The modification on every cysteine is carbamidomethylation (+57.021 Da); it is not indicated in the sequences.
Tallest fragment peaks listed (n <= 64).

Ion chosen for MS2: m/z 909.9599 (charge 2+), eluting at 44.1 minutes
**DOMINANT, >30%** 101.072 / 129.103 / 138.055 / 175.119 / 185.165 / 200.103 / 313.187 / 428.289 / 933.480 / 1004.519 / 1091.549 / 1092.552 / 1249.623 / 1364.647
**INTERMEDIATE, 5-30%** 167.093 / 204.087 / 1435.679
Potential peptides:
1. ALQAADGTSAPSMTSAALR (very likely)
Elemental formula: C74H127N23O28S
Monoisotopic mass: 1817.8942 Da
Precursor mass error: +6.1 ppm
Share of listed intensity explained: 74%
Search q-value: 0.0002
Observed mass: 1817.905 Da
Residues the ladder does not order: A1-Q3, G7-T8, P11-L18
Ions assigned: 933.480 (y9) | 101.072 (imm. Q) | 1364.647 (y14) | 1249.623 (y13) | 313.187 (b3) | 175.119 (y1) | 1092.552 (y11 isotope) | 1091.549 (y11) | 200.103 (int(QA)) | 1004.519 (y10) | 1435.679 (y15)

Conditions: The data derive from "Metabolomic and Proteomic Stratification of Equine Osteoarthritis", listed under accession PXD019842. Species of origin: Equus caballus. Conditions of this sample: material: synovial fluid; extract: ProteoMiner depleted. Proteolysis was carried out with trypsin. Acquisition was done on Q Exactive.